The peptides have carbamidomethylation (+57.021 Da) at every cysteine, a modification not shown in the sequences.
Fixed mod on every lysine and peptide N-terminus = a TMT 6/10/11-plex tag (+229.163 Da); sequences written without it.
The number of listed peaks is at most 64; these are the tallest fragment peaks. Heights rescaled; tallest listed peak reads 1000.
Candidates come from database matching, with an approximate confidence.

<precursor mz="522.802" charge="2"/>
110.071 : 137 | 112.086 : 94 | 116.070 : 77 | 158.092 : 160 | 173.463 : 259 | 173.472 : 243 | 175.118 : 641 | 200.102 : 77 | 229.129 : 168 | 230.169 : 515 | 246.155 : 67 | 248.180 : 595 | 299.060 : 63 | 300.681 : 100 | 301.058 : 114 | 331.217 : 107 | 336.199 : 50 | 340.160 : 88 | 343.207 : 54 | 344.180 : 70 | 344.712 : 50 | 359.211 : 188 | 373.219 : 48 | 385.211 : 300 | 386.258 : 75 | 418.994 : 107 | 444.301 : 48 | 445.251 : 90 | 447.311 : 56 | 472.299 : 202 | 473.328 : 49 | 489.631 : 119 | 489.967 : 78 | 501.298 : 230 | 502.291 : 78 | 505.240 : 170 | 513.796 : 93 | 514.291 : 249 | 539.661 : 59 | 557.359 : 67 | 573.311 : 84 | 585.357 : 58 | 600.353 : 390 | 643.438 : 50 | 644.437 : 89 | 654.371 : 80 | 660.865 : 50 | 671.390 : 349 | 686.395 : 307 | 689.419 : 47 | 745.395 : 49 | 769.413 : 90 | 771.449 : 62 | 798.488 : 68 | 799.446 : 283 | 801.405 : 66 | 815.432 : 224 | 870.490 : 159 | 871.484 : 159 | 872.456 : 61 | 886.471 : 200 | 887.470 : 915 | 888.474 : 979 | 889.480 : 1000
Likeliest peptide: EIQAQAR (prob. 99%)
PTMs: only the fixed ones
Elemental formula: C41[13C]4H78N13[15N]O14
Calculated mass: 1043.5926 Da
Backbone bonds with an ion: 6 of 6
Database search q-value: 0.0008
Taxon: Chaetomium thermophilum
Precursor neutral mass: 1043.589 Da
Residues the ladder does not order: none
Assignments: 112.086 is immonium R-NH3 | 158.092 is y1-NH3 | 175.118 is y1 | 229.129 is y2-NH3 | 230.169 is intact tag | 246.155 is y2 | 331.217 is a1 | 359.211 is b1 | 444.301 is a2 | 445.251 is y4 | 472.299 is b2 | 513.796 is prec-H2O++ | 514.291 is prec-NH3++ | 573.311 is y5 | 600.353 is b3 | 654.371 is b4-NH3 | 671.390 is b4 | 686.395 is y6 | 771.449 is a5 | 799.446 is b5 | 870.490 is b6

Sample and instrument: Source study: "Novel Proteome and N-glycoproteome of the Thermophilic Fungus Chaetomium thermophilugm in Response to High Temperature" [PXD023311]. The sample was taken from Thermochaetoides thermophila. Proteins were digested with trypsin. Instrument: Q Exactive Plus, HCD.